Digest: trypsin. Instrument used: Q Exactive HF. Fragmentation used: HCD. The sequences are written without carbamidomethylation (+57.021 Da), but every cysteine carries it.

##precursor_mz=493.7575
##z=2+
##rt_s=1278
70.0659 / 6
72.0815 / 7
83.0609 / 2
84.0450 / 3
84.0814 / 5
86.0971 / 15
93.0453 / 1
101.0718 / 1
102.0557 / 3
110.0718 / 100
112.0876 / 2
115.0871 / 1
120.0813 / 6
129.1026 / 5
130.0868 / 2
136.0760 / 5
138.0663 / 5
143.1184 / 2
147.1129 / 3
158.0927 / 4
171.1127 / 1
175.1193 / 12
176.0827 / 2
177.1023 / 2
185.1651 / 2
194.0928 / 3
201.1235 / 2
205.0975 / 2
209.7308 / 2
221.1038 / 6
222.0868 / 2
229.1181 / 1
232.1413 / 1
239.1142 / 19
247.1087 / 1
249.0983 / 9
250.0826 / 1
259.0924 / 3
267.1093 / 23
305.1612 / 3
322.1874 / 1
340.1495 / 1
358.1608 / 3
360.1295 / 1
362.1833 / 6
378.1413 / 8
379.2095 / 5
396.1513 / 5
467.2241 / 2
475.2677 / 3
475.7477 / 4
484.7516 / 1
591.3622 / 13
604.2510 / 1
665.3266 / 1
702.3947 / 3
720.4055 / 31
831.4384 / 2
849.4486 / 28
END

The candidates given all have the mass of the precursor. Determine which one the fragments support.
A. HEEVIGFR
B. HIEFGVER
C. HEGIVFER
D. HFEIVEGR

Answer: A
Matched b and y ions per candidate: 9 for A, 2 for B, 4 for C and 3 for D.

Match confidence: near certain, 99%
Ion assignments: 72.08 is V immonium | 84.05 is E-H2O immonium | 86.10 is L/I immonium | 102.06 is E immonium | 110.07 is H immonium | 112.09 is R-NH3 immonium | 120.08 is F immonium | 143.12 is internal IG-CO | 158.09 is y1-NH3 | 171.11 is internal IG | 175.12 is y1 | 177.10 is internal GF-CO | 201.12 is internal EV-CO | 205.10 is internal GF | 229.12 is internal EV | 239.11 is a2 | 249.10 is b2-H2O | 259.09 is internal EE | 267.11 is b2 | 305.16 is y2-NH3 | 322.19 is y2 | 340.15 is internal EEV-H2O | 358.16 is internal EEV | 362.18 is y3-NH3 | 378.14 is b3-H2O | 379.21 is y3 | 396.15 is b3 | 475.27 is y4-NH3 | 484.75 is precursor-H2O²⁺ | 591.36 is y5 | 665.33 is b6 | 702.39 is y6-H2O | 720.41 is y6 | 831.44 is y7-H2O | 849.45 is y7